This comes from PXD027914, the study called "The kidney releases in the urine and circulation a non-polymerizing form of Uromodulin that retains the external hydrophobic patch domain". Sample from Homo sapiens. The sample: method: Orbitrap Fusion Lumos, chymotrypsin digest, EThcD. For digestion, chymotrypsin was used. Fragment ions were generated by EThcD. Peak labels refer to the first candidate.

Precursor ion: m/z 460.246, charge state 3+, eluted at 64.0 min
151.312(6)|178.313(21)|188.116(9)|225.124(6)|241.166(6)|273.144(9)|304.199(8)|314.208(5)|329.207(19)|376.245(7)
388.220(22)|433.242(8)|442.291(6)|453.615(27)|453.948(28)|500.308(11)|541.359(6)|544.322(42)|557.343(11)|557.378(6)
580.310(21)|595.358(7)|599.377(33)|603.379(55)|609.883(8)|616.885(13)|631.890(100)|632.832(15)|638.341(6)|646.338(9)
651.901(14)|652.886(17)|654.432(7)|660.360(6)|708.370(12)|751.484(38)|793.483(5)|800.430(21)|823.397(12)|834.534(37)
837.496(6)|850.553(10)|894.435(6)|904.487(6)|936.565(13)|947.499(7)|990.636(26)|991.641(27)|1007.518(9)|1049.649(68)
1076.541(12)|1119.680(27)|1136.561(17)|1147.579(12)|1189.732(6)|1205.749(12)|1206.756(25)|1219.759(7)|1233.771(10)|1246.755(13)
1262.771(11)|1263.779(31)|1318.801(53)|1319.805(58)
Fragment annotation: c5 (580.310) | z7 (800.430) | c10 (1136.561) | c11²⁺ (632.832) | c7 (823.397) | c6 (708.370) | z9 (1076.541) | z10 (1147.579) | z5 (557.343) | c9 (1007.518) | b5-H2O²⁺ (273.144) | c3 (304.199) | c4 (433.242) | z8 (947.499) | z11²⁺ (638.341) | c8 (894.435)
Candidates, best first:
1) SKAEFQDALEKL (firm)
Modifications: none | Elemental formula: C61H99N15O21 | Monoisotopic mass: 1377.7140 Da | Share of listed intensity explained: 16% | Bond coverage: 11 of 11 | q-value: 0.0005 | Precursor neutral mass: 1377.716 Da | Order not shown by the fragments: none